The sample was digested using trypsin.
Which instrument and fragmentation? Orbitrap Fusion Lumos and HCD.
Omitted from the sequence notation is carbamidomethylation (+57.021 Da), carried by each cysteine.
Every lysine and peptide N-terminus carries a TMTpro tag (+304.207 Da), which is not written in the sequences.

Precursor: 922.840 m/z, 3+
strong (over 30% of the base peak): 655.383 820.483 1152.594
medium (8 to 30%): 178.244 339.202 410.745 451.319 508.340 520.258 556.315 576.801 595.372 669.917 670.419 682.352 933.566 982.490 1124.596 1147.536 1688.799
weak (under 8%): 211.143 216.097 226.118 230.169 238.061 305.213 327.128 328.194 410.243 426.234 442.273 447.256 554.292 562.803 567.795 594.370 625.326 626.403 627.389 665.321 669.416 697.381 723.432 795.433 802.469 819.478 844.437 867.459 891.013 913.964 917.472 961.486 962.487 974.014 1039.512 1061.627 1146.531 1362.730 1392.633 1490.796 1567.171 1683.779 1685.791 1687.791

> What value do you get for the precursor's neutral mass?
The expression (m/z − 1.00728) × 3 evaluates to 2765.498 Da.

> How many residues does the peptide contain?
It contains 20 residues.

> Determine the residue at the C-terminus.
Lysine, written K.

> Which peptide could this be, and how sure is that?
HNVPDDGLPLQSQQLPQSGK
Chance of being right: 99%

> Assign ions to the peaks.
internal-LP 211.143, internal-QS 216.097, internal-PQ 226.118, cleaved tag 305.213, b3(2+) 328.194, internal-PLQ 339.202, y5(2+) 410.745, internal-PLQS 426.234, b1 442.273, y1 451.319, y2 508.340, b7(2+) 520.258, internal-PLQSQ 554.292, b2 556.315, b8-H2O(2+) 567.795, b8(2+) 576.801, y3 595.372, b9(2+) 625.326, a3 627.389, b3 655.383, internal-PLQSQQ 682.352, y4 723.432, y5-H2O 802.469, y5 820.483, b13-H2O(2+) 844.437, b5 867.459, b14(2+) 917.472, y6 933.566, b15(2+) 974.014, b6 982.490, b7 1039.512, y7 1061.627, a8 1124.596, b8 1152.594, b10 1362.730, b11 1490.796